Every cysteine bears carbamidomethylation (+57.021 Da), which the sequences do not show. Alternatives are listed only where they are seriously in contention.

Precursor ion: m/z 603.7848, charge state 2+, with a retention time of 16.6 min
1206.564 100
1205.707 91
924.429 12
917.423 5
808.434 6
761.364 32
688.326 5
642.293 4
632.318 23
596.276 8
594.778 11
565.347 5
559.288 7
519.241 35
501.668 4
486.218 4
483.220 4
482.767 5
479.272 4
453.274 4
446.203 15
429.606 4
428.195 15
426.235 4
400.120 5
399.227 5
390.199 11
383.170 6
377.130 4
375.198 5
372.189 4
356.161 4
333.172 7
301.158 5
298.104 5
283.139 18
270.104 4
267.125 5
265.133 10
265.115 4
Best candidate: N[Ammonia-loss]GKYELEGEGK
Match confidence: moderate, 70%
Interpreted peaks:
1206.564 100 [precursor]
1205.707 91 [unknown]
924.429 12 [y8]
917.423 5 [unknown]
808.434 6 [unknown]
761.364 32 [y7]
688.326 5 [b6]
642.293 4 [unknown]
632.318 23 [y6]
596.276 8 [unknown]
594.778 11 [precursor-H2O^2+]
565.347 5 [unknown]
559.288 7 [unknown]
519.241 35 [y5]
501.668 4 [unknown]
486.218 4 [unknown]
483.220 4 [unknown]
482.767 5 [unknown]
479.272 4 [unknown]
453.274 4 [unknown]
446.203 15 [b4]
429.606 4 [unknown]
428.195 15 [b4-H2O]
426.235 4 [unknown]
400.120 5 [unknown]
399.227 5 [unknown]
390.199 11 [y4]
383.170 6 [unknown]
377.130 4 [unknown]
375.198 5 [unknown]
372.189 4 [y4-H2O]
356.161 4 [unknown]
333.172 7 [y3]
301.158 5 [unknown]
298.104 5 [unknown]
283.139 18 [b3]
270.104 4 [unknown]
267.125 5 [unknown]
265.133 10 [b3-H2O]
265.115 4 [unknown]

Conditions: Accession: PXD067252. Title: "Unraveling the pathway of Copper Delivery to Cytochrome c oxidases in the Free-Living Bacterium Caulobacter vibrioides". Organism: Caulobacter vibrioides NA1000. Experimental condition: strain: NA1000; material: whole cells. Proteolytic enzyme: trypsin. MS used: timsTOF Pro.